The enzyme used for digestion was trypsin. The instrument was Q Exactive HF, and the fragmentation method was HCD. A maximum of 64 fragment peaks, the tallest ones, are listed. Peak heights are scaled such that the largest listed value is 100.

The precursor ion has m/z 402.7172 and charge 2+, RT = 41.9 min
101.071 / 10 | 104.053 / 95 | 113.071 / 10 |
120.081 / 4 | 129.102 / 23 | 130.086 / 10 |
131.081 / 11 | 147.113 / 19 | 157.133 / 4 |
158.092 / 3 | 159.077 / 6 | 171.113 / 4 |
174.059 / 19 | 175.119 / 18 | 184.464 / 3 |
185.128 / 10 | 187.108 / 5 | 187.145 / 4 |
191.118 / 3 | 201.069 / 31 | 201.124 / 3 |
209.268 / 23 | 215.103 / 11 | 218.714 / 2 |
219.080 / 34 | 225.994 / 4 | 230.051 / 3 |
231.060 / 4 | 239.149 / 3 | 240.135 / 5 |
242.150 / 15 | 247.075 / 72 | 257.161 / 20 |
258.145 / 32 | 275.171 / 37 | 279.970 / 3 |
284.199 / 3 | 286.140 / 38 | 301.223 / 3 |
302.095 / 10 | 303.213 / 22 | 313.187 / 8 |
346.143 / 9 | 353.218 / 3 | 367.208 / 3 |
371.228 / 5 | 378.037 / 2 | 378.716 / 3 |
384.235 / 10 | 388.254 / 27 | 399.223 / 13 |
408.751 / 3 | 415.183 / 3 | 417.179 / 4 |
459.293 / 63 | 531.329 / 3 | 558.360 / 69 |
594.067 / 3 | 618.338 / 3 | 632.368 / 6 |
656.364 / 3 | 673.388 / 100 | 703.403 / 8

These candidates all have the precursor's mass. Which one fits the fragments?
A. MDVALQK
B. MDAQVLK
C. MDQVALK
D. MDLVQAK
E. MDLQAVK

Select A (MDVALQK). b and y ions matched in the spectrum: 9 for A, 4 for B, 4 for C, 4 for D and 4 for E.

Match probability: 99%
Peak labels:
m/z 147.113: y1 +K
m/z 275.171: y2 +Q
m/z 388.254: y3 +L
m/z 459.293: y4 +A
m/z 558.360: y5 +V
m/z 673.388: y6 +D
m/z 247.075: b2 +MD
m/z 346.143: b3 +V
m/z 417.179: b4 +A
m/z 129.102: y1-H2O
m/z 130.086: y1-NH3
m/z 257.161: y2-H2O
m/z 258.145: y2-NH3
m/z 371.228: y3-NH3
m/z 656.364: y6-NH3
m/z 219.080: a2
m/z 157.133: int. AL-CO
m/z 171.113: int. VA
m/z 185.128: int. AL
m/z 187.108: int. DV-CO
m/z 215.103: int. DV
m/z 242.150: int. LQ
m/z 284.199: int. VAL
m/z 286.140: int. DVA
m/z 313.187: int. ALQ
m/z 399.223: int. DVAL
m/z 101.071: imm(Q)
m/z 104.053: imm(M)